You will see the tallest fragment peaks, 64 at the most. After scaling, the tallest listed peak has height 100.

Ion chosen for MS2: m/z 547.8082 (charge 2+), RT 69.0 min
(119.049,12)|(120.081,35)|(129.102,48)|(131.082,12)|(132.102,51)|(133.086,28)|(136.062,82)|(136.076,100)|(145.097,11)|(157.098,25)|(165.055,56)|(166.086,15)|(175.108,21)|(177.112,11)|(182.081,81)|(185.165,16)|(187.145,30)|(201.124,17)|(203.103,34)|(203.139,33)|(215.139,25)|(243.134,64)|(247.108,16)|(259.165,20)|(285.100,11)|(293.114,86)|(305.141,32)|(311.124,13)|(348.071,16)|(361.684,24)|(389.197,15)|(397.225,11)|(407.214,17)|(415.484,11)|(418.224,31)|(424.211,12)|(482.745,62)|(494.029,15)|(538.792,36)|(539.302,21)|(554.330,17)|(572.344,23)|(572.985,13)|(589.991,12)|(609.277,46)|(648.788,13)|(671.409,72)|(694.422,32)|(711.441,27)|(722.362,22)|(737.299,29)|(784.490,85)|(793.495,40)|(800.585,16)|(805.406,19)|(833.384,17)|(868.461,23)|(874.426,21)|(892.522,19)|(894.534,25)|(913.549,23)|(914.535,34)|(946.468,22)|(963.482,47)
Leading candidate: TTQKLVLEY
Conf.: secure
Elemental formula: C50H83N11O16
Precursor mass error: -0.1 ppm
Share of listed intensity explained: 31%
Bonds covered: 5 of 8
Protein match: Disabled homolog 2-interacting protein (DAB2IP, Q5VWQ8)
Position in protein: 1069-1077
Species: Homo sapiens
Precursor neutral mass: 1093.602 Da
Order not shown by the fragments: Q3-L5
Identified fragments: imm Y at 136.076, y_2-H2O at 293.114, b_7 at 784.490, y_1 at 182.081, b_6 at 671.409, b_2 at 203.103, b_8 at 913.549, b_5 at 572.344, precursor-NH3++ at 539.302, a_2 at 175.108, y_7 at 892.522, b_5-H2O at 554.330, y_2 at 311.124, y_3 at 424.211

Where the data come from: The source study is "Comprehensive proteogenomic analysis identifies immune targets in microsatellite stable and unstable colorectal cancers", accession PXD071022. Taxon: Homo sapiens. Was there a digestion step? No, the peptides were measured without protease treatment. Mass spectrometer: Orbitrap Ascend.